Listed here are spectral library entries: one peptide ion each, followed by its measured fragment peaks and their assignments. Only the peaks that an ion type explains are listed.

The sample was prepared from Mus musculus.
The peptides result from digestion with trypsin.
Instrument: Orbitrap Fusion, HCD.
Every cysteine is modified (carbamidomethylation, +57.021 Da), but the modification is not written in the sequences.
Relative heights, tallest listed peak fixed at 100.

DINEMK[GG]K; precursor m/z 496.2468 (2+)
{129.102, 6} y1-H2O / {130.086, 3} y1-NH3 / {147.113, 6} y1 / {201.123, 100} a2
{216.098, 3} internal NE-CO / {226.082, 3} internal NE-H2O / {229.118, 9} b2 / {244.093, 7} internal NE
{343.162, 3} b3 / {371.240, 2} y2-H2O / {374.185, 5} internal MK[GG] / {375.134, 3} internal NEM
{389.251, 16} y2 / {472.207, 2} b4 / {503.228, 3} internal EMK[GG] / {520.292, 18} y3
{617.268, 4} internal NEMK[GG] / {631.323, 6} y4-H2O / {649.335, 15} y4 / {745.369, 2} y5-H2O
{746.352, 13} y5-NH3 / {763.377, 48} y5 / {859.429, 1} y6-NH3
Conf.: almost certain

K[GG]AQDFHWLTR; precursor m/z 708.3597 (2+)
{110.071, 40} immonium H / {120.080, 26} immonium F / {175.119, 95} y1 / {389.247, 32} y3
{575.331, 68} y4 / {712.390, 72} y5 / {859.458, 72} y6 / {974.484, 66} y7
{1102.546, 100} y8 / {1173.583, 61} y9
Conf.: almost certain